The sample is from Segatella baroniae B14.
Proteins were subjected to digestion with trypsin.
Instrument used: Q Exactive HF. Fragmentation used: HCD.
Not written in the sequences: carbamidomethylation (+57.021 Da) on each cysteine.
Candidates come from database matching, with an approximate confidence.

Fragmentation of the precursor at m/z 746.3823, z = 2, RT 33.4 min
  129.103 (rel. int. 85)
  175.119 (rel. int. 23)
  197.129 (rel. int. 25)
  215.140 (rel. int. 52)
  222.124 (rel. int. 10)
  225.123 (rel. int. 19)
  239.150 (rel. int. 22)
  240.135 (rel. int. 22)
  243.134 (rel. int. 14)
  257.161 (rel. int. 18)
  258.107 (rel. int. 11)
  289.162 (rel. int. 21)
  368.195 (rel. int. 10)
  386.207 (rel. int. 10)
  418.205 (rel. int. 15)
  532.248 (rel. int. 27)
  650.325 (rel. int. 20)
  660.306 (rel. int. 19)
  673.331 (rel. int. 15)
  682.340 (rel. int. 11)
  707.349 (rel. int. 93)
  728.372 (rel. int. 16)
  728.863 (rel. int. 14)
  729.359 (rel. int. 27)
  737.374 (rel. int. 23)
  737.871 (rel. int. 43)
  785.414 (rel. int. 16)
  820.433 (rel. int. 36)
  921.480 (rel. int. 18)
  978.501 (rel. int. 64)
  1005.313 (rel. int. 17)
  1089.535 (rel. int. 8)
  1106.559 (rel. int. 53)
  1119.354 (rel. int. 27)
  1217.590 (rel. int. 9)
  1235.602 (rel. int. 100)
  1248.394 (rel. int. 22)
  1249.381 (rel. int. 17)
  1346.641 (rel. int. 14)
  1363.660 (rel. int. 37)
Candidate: KQEQGTIGPNTYR
Estimated probability: 0.99
Close rivals: none found
Molecular formula: C63H102N20O22; Error: +1.5 ppm; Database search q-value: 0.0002; Protein: Gylcosyl hydrolase 115 C-terminal domain-containing protein (PBR_1604, D8DVJ8); Location: 193-205; Taxon: Segatella baroniae; Stretches of unproven order: P9-Y12
Identified fragments:
  129.103 (rel. int. 85) ?
  175.119 (rel. int. 23) y(1)
  197.129 (rel. int. 25) int. TI-H2O
  215.140 (rel. int. 52) int. TI
  222.124 (rel. int. 10) ?
  225.123 (rel. int. 19) ?
  239.150 (rel. int. 22) b(2)-H2O
  240.135 (rel. int. 22) b(2)-NH3
  243.134 (rel. int. 14) ?
  257.161 (rel. int. 18) b(2)
  258.107 (rel. int. 11) int. QE
  289.162 (rel. int. 21) ?
  368.195 (rel. int. 10) b(3)-H2O
  386.207 (rel. int. 10) b(3)
  418.205 (rel. int. 15) ?
  532.248 (rel. int. 27) ?
  650.325 (rel. int. 20) y(5)
  660.306 (rel. int. 19) ?
  673.331 (rel. int. 15) y(12)-H2O++
  682.340 (rel. int. 11) y(12)++
  707.349 (rel. int. 93) y(6)
  728.372 (rel. int. 16) ?
  728.863 (rel. int. 14) ?
  729.359 (rel. int. 27) ?
  737.374 (rel. int. 23) precursor-H2O++
  737.871 (rel. int. 43) precursor-NH3++
  785.414 (rel. int. 16) b(7)
  820.433 (rel. int. 36) y(7)
  921.480 (rel. int. 18) y(8)
  978.501 (rel. int. 64) y(9)
  1005.313 (rel. int. 17) ?
  1089.535 (rel. int. 8) y(10)-NH3
  1106.559 (rel. int. 53) y(10)
  1119.354 (rel. int. 27) ?
  1217.590 (rel. int. 9) y(11)-H2O
  1235.602 (rel. int. 100) y(11)
  1248.394 (rel. int. 22) ?
  1249.381 (rel. int. 17) ?
  1346.641 (rel. int. 14) y(12)-NH3
  1363.660 (rel. int. 37) y(12)